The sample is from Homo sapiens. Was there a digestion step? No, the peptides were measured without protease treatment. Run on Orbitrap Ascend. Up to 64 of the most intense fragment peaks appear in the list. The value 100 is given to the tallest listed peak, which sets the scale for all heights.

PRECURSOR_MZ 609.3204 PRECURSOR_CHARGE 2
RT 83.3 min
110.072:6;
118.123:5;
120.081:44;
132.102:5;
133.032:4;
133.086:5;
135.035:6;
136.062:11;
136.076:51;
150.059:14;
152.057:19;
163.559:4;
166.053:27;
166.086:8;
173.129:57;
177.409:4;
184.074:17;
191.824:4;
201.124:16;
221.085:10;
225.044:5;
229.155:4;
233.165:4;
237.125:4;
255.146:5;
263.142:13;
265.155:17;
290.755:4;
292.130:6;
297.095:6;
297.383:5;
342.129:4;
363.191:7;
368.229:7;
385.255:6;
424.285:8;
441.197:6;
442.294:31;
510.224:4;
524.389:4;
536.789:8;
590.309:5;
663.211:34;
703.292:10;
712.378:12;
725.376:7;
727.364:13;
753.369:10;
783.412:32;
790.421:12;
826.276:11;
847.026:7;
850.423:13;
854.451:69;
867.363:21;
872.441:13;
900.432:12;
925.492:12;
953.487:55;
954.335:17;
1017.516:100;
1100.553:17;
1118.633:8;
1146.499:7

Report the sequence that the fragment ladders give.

The precursor is at m/z 609.3204, its charge is 2+, and its neutral mass is 1216.626 Da.

y series from the C-terminal end, starting value H2O + H+ (19.018):
y2 265.155: +246.137 = a gap, perhaps F + V
y? 712.378: +447.223 = a gap (residues unknown)
y? 783.412: +71.034 = A
y? 854.451: +71.039 = A
y? 1017.516: +163.065 = Y
Delta (MH+ - last y): 200.12 = a gap, perhaps L/I + S, or T + V

Reading the b ions from the N-terminus, with a proton (1.007) as the start:
b2 201.124: +200.117 = a gap, perhaps L/I + S, or T + V
b? 790.421: +589.297 = a gap (residues unknown)
b? 953.487: +163.066 = Y
b? 1100.553: +147.066 = F
Interval from the last b ion to the full peptide (MH+ less H2O): 99.07 = V

The complement of y 712.378 lies 284.16 from b 790.421: a gap, perhaps Q + R

So far the sequence reads [gap 200.117]YAA[gap 284.16]YFV, with masses in place of the unread parts.

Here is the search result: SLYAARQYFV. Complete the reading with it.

200.117 = SL (calculated 200.116)
284.16 = RQ (calculated 284.160)
Its calculated mass is 1216.624 Da, and the precursor gives 1216.626.

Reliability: 99%
Interpreted peaks: y(2) (265.155), y(5) (712.378), y(6) (783.412), y(7) (854.451), y(8) (1017.516), b(2) (201.124), b(7) (790.421), b(8) (953.487), b(9) (1100.553), a(2) (173.129), a(8) (925.492), QY internal (292.130), immonium F (120.081), immonium Y (136.076)